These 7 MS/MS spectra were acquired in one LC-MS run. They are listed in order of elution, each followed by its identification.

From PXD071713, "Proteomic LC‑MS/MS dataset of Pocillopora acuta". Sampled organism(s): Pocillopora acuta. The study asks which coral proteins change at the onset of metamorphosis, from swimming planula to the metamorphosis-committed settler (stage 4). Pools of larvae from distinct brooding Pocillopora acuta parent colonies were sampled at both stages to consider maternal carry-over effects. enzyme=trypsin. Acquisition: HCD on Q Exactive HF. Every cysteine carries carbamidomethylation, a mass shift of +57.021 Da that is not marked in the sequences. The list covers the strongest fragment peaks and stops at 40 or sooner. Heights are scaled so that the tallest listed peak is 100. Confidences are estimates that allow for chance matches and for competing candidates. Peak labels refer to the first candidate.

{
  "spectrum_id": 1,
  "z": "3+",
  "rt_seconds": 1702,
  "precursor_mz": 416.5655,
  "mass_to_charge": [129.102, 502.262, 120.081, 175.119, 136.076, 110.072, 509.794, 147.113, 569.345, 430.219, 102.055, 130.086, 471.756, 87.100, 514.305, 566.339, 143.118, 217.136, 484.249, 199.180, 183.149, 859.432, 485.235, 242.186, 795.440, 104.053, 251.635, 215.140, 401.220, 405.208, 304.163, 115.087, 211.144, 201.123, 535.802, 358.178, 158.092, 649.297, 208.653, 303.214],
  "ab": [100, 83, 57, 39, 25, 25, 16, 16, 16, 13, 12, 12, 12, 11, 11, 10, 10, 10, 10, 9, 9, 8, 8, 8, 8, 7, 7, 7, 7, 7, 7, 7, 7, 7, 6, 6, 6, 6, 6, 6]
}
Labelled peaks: 175.119 -> y1, 304.163 -> y2, 405.208 -> y3, 502.262 -> y4, 251.635 -> y4^2+, 649.297 -> y5, 859.432 -> y7, 430.219 -> y7^2+, 242.186 -> b2, 158.092 -> y1-NH3, 484.249 -> y4-H2O, 485.235 -> y4-NH3, 795.440 -> y7-CH4SO, 183.149 -> internal-PL-CO, 211.144 -> internal-PL, 358.178 -> internal-PLM(ox), 102.055 -> imm. E, 104.053 -> imm. M, 120.081 -> imm. F
Sequence: IKFPLM(ox)PTER, confident
Modifications: oxidation on M6; Bonds covered: 7 of 9; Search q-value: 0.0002; Order not shown by the fragments: I1-K2, P4-L5

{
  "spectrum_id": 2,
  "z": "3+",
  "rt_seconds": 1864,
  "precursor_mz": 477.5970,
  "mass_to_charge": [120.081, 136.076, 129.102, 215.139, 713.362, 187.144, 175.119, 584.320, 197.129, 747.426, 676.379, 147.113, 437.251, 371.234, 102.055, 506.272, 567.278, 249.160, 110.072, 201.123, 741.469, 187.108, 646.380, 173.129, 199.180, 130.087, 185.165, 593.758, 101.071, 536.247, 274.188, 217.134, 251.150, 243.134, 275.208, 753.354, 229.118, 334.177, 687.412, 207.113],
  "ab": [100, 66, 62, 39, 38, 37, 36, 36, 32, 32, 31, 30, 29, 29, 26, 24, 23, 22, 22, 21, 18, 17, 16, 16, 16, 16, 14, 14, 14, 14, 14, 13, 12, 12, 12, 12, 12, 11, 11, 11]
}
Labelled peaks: 147.113 -> y1, 275.208 -> y2, 646.380 -> y5, 747.426 -> y6, 129.102 -> y1-H2O, 130.087 -> y1-NH3, 567.278 -> b5-H2O, 101.071 -> a1, 102.055 -> imm. E
Sequence: QDILDVTEEIKK, probable
Modifications: none; Bonds covered: 4 of 11; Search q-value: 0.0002; Order not shown by the fragments: Q1-V6, E8-I10

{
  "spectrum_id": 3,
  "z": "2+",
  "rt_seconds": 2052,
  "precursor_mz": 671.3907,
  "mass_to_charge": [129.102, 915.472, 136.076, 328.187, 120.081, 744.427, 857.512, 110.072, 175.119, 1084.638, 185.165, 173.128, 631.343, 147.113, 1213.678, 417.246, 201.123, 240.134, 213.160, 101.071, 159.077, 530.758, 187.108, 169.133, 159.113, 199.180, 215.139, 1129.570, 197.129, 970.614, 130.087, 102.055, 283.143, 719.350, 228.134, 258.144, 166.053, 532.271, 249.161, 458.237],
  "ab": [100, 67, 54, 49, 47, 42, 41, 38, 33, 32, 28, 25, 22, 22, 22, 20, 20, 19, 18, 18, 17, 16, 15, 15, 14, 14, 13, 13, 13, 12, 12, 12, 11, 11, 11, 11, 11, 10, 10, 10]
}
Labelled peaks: 175.119 -> y1, 417.246 -> y3, 532.271 -> y4, 631.343 -> y5, 744.427 -> y6, 857.512 -> y7, 1084.638 -> y9, 1213.678 -> y10, 258.144 -> b2, 240.134 -> b2-H2O, 328.187 -> internal-LVD, 102.055 -> imm. E
Sequence: KENLLLVDLER, confident
Modifications: none; Bonds covered: 8 of 10; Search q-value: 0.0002; Order not shown by the fragments: N3-L4, L9-E10

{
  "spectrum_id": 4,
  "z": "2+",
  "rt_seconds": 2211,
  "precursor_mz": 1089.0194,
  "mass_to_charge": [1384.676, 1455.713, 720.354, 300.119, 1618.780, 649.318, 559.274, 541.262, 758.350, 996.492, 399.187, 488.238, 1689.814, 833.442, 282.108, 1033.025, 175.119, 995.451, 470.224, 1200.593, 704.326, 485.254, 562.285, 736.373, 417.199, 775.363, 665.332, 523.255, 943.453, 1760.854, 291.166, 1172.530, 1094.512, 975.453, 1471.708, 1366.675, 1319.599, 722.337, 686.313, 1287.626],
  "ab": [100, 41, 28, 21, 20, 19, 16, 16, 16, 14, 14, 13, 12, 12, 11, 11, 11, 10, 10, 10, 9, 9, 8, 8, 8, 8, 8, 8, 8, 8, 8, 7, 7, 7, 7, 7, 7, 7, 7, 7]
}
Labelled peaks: 291.166 -> y3, 562.285 -> y6, 649.318 -> y7, 720.354 -> y8, 833.442 -> y9, 1200.593 -> y12, 1287.626 -> y13, 1384.676 -> y14, 1455.713 -> y15, 1618.780 -> y16, 1689.814 -> y17, 1760.854 -> y18, 417.199 -> b4, 488.238 -> b5, 559.274 -> b6, 722.337 -> b7, 1366.675 -> y14-H2O, 300.119 -> b3-H2O, 399.187 -> b4-H2O, 470.224 -> b5-H2O, 541.262 -> b6-H2O, 704.326 -> b7-H2O, 775.363 -> b8-H2O, 665.332 -> internal-PSGFYI
Sequence: DTTVAAYAPSGFYIASGDVSGK, confident
Modifications: none; Bonds covered: 12 of 21; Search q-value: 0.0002; Order not shown by the fragments: D1-V4, G11-Y13, G17-V19, S20-K22

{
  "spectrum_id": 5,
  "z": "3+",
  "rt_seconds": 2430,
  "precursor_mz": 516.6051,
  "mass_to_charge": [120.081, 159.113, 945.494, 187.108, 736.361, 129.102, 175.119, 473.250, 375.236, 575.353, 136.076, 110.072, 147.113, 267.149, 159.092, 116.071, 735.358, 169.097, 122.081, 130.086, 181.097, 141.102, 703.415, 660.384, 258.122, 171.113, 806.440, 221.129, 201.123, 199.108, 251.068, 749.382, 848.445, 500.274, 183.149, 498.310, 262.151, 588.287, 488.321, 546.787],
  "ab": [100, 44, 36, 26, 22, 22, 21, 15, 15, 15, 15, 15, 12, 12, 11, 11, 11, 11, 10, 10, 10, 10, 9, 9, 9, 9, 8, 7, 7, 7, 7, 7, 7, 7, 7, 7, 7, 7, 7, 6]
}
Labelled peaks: 175.119 -> y1, 588.287 -> y4, 735.358 -> y5, 848.445 -> y6, 945.494 -> y7, 473.250 -> y7^2+, 546.787 -> y8^2+, 187.108 -> b2, 169.097 -> b2-H2O, 159.113 -> a2, 171.113 -> internal-VA, 181.097 -> internal-PT-H2O, 199.108 -> internal-PT, 110.072 -> imm. H, 120.081 -> imm. F
Sequence: SVAPTFPLFFHER, confident
Modifications: none; Bonds covered: 7 of 12; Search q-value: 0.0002; Order not shown by the fragments: S1-V2, A3-T5, F10-E12

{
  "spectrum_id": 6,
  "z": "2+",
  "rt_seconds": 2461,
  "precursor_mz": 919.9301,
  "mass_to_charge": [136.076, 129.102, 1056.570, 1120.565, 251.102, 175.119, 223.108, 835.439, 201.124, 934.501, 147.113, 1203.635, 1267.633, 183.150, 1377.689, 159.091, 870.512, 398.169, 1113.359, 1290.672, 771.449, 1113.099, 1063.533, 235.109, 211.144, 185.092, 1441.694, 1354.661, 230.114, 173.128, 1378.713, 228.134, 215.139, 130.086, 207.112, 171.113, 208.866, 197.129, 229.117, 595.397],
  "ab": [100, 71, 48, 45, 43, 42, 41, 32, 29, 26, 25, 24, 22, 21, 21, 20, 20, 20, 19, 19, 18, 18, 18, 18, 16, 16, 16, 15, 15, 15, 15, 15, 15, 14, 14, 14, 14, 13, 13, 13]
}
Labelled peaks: 175.119 -> y1, 835.439 -> y7, 934.501 -> y8, 1063.533 -> y9, 1120.565 -> y10, 1267.633 -> y11, 1354.661 -> y12, 1441.694 -> y13, 251.102 -> b2, 398.169 -> b3, 1056.570 -> y10-CH4SO, 1203.635 -> y11-CH4SO, 1290.672 -> y12-CH4SO, 1377.689 -> y13-CH4SO, 223.108 -> a2, 173.128 -> internal-VT-CO, 201.124 -> internal-VT, 207.112 -> internal-FS-CO, 229.117 -> internal-EV, 235.109 -> internal-FS, 136.076 -> imm. Y
Sequence: SYFSSFGEVTDVVVM(ox)R, probable
Modifications: oxidation on M15; Bonds covered: 9 of 15; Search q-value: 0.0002; Order not shown by the fragments: S1-Y2, T10-M15

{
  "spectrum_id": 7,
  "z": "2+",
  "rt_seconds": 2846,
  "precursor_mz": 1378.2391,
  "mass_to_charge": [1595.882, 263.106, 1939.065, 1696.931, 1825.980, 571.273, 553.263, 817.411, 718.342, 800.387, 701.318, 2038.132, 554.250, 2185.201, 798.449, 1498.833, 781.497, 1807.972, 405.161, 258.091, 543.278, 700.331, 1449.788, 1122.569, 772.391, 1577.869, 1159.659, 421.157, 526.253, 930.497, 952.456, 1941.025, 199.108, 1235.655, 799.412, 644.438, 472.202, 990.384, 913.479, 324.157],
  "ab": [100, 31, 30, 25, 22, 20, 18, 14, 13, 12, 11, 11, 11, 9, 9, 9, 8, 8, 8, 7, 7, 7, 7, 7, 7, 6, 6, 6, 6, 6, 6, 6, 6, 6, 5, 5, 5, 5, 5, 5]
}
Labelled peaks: 644.438 -> y6, 781.497 -> y7, 1159.659 -> y10, 1498.833 -> y13, 1595.882 -> y14, 798.449 -> y14^2+, 1696.931 -> y15, 1825.980 -> y16, 1939.065 -> y17, 2038.132 -> y18, 2185.201 -> y19, 472.202 -> b4, 571.273 -> b5, 718.342 -> b6, 817.411 -> b7, 930.497 -> b8, 1577.869 -> y14-H2O, 1807.972 -> y16-H2O, 553.263 -> b5-H2O, 554.250 -> b5-NH3, 700.331 -> b6-H2O, 701.318 -> b6-NH3, 799.412 -> b7-H2O, 800.387 -> b7-NH3, 543.278 -> a5, 199.108 -> internal-TP, 324.157 -> internal-PPE
Sequence: ELDNVFVIETPPELSQYHGILTIK, probable
Modifications: none; Bonds covered: 11 of 23; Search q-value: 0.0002; Order not shown by the fragments: E1-N4, P12-L14, S15-Y17, G19-K24